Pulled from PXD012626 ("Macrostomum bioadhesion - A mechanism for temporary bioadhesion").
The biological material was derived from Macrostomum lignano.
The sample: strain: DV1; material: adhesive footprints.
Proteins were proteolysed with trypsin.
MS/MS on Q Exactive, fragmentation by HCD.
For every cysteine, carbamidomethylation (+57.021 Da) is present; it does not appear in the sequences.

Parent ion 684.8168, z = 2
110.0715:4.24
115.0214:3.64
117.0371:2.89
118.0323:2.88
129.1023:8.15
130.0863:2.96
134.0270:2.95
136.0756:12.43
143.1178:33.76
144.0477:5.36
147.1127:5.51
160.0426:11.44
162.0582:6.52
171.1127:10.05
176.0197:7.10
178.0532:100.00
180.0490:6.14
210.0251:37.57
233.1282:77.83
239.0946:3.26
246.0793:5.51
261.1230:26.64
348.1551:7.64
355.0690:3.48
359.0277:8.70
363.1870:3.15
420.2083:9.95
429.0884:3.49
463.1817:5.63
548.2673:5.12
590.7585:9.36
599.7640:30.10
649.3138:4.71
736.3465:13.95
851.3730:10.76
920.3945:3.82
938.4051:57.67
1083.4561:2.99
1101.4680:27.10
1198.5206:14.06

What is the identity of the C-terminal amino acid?
Residue: lysine (K).

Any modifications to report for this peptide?
No modifications to list.

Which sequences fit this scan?
AVPYSDSTQGSEK [very strong]

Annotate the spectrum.
129.1023 is y1-H2O, 130.0863 is y1-NH3, 136.0756 is immonium Y, 143.1178 is a2, 147.1127 is y1, 171.1127 is b2, 233.1282 is internal-PY-CO, 261.1230 is internal-PY, 348.1551 is internal-PYS, 363.1870 is y3, 420.2083 is y4, 463.1817 is internal-PYSD, 548.2673 is y5, 590.7585 is y11-H2O++, 599.7640 is y11++, 649.3138 is y6, 736.3465 is y7, 851.3730 is y8, 920.3945 is y9-H2O, 938.4051 is y9, 1083.4561 is y10-H2O, 1101.4680 is y10, 1198.5206 is y11

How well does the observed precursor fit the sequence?
The mass error is -1.1 ppm, as the calculated m/z is 684.8175.

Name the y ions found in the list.
y1, y3, y4, y5, y6, y7, y8, y9, y10 and y11.